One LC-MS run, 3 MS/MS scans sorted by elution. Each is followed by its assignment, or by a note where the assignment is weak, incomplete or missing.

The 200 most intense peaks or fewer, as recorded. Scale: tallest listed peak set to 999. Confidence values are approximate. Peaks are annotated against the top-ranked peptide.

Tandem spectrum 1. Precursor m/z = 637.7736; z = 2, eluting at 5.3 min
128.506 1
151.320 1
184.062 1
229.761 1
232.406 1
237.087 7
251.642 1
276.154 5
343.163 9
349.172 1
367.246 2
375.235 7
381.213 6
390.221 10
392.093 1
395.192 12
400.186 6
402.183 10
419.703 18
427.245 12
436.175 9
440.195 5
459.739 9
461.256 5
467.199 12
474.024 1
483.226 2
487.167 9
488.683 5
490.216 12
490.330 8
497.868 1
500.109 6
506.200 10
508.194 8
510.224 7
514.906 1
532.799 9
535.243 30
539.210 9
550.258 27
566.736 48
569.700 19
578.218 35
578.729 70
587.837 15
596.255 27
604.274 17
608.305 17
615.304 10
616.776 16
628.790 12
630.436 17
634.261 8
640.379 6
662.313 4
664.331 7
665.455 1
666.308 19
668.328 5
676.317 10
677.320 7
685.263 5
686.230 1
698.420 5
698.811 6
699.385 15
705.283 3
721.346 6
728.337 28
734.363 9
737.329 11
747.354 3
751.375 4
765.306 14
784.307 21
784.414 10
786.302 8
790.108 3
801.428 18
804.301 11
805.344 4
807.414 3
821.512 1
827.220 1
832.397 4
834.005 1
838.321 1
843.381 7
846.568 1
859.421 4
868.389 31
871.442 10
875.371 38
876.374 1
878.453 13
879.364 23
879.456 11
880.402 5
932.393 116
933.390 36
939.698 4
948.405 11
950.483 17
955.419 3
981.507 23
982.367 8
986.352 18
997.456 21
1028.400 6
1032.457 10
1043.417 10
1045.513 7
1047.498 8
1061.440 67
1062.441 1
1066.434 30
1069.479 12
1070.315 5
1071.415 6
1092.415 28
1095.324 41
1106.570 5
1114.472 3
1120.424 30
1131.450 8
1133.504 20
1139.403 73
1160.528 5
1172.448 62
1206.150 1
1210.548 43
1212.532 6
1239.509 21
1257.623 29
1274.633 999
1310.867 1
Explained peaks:
395.192: y3 +M[Oxidation]TK
510.224: y4 +D
728.337: y6 +FA
875.371: y7 +M[Oxidation]
932.393: y8 +G
1061.440: y9 +E
566.736: y10²⁺ +A
343.163: b4
400.186: b5 +G
664.331: y6-CH4SO
868.389: y8-CH4SO
1043.417: y9-H2O
1114.472: y10-H2O
483.226: b6-CH4SO
876.374: y7 isotope
933.390: y8 isotope
1062.441: y9 isotope
Putative IDs:
- AAAEGM[Oxidation]FADM[Oxidation]TK | 90%
Mods: oxidation on M6 and oxidation on M10
Cleavages seen: 7 of 11
Precursor neutral mass: 1273.533 Da

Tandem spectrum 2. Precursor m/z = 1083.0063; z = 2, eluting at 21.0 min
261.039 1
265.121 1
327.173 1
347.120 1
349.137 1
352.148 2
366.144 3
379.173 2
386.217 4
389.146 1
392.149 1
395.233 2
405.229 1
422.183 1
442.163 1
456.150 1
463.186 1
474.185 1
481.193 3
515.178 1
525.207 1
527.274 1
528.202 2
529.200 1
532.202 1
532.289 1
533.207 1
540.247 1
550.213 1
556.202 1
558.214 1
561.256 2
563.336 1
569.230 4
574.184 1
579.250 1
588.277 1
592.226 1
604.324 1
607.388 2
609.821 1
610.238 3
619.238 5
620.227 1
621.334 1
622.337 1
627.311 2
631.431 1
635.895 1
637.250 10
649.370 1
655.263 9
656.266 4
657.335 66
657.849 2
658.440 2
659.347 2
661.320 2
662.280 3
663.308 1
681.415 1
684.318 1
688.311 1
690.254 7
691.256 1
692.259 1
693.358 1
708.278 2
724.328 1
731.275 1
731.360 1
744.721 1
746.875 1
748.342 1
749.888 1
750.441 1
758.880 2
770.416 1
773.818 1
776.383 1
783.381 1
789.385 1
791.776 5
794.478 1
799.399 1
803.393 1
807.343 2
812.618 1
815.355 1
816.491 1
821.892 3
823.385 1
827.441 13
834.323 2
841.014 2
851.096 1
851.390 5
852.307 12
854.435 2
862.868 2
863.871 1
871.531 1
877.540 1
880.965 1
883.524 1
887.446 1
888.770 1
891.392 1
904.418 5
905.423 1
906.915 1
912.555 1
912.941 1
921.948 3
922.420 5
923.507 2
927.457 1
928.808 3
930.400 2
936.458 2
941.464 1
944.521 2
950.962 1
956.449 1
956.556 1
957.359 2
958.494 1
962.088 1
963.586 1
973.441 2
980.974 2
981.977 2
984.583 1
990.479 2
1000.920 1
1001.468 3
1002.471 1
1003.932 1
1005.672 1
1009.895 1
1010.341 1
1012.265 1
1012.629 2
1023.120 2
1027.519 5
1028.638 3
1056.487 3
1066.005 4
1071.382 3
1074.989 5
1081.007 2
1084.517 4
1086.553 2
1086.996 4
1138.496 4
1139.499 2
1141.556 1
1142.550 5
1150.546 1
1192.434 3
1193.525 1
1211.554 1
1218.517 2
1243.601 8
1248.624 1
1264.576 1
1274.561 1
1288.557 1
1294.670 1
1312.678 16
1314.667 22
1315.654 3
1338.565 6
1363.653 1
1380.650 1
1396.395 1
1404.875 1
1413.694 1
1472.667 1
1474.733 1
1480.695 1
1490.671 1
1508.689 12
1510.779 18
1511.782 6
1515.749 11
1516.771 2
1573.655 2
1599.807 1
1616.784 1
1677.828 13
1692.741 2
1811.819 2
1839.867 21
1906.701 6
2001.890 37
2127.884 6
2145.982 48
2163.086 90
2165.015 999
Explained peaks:
386.217: y3 +PNR
657.335: y6 +PSS
770.416: y7 +L
827.441: y8 +G
1027.519: y10 +AE
1142.550: y11 +D
1243.601: y12 +T
1413.694: y14 +VA
1510.779: y15 +P
799.399: y16²⁺ +S
950.962: y19²⁺ +ESS
1001.468: y20²⁺ +T
265.121: b2 +YT
481.193: b4 +ES
655.263: b6 +SS
851.390: b8 +PV
922.420: b9 +A
1138.496: b11 +TD
1338.565: b13 +AE
1508.689: b15 +GL
1692.741: b17 +PS
746.875: y15-H2O²⁺
463.186: b4-H2O
550.213: b5-H2O
637.250: b6-H2O
904.418: b9-H2O
1490.671: b15-H2O
823.385: a8
656.266: b6 isotope
905.423: b9-H2O isotope
1139.499: b11 isotope
1511.782: y15 isotope
Putative IDs:
- YTESSSPVATDAEGLPSSPNR | 60%
Precursor neutral mass: 2163.998 Da

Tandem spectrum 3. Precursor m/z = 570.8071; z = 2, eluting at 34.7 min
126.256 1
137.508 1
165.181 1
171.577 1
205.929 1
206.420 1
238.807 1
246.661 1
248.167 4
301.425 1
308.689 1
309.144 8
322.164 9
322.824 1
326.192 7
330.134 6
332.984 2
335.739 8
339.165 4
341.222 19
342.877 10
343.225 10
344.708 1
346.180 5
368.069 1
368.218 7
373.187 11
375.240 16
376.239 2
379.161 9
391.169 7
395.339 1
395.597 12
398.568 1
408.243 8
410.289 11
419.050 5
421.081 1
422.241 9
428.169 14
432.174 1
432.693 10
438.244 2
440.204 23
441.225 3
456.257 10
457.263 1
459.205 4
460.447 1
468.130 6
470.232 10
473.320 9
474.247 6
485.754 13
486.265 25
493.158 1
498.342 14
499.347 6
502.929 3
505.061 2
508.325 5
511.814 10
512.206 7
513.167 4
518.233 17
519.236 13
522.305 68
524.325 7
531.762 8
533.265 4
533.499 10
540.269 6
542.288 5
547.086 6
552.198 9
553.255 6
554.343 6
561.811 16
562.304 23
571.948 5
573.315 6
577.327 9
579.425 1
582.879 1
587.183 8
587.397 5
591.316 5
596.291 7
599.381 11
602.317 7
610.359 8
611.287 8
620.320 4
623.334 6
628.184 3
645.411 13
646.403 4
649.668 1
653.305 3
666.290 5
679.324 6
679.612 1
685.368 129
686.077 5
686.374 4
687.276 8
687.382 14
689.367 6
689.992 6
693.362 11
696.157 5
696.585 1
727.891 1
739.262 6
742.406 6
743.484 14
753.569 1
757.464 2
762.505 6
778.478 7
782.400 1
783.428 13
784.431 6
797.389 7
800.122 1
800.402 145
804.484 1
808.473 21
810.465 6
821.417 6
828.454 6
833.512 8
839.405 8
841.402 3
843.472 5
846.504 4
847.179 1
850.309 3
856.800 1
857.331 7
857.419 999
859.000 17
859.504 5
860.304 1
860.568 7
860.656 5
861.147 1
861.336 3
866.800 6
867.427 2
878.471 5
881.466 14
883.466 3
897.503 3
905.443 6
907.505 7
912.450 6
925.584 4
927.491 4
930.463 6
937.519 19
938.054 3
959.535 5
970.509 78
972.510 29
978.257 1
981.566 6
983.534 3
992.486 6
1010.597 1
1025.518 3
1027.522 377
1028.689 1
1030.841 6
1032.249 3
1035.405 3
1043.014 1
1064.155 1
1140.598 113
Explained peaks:
375.240: y3 +SIR
522.305: y4 +F
685.368: y5 +Y
800.402: y6 +D
857.419: y7 +G
970.509: y8 +I
485.754: y8²⁺
1027.522: y9 +G
341.222: b4
782.400: y6-H2O
839.405: y7-H2O
438.244: b5-H2O
561.811: parent-H2O²⁺
562.304: parent-NH3²⁺
686.374: y5 isotope
Putative IDs:
- LGIGDYFSIR | 99%
Mods: none
Cleavages seen: 7 of 9
Precursor neutral mass: 1139.600 Da

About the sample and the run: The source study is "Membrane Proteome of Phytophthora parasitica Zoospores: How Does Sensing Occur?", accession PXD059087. Sample: Phytophthora nicotianae. The sample: material: zoospore flagella membrane fraction; time: zoospore stage; medium: V8 liquid medium, then 2% water agar for 7 days, zoospores released in water; extract: membrane-enriched (Mem-PER), SDS-PAGE gel band in-gel tryptic digest. Digestion enzyme: trypsin. MS/MS acquired on timsTOF Pro.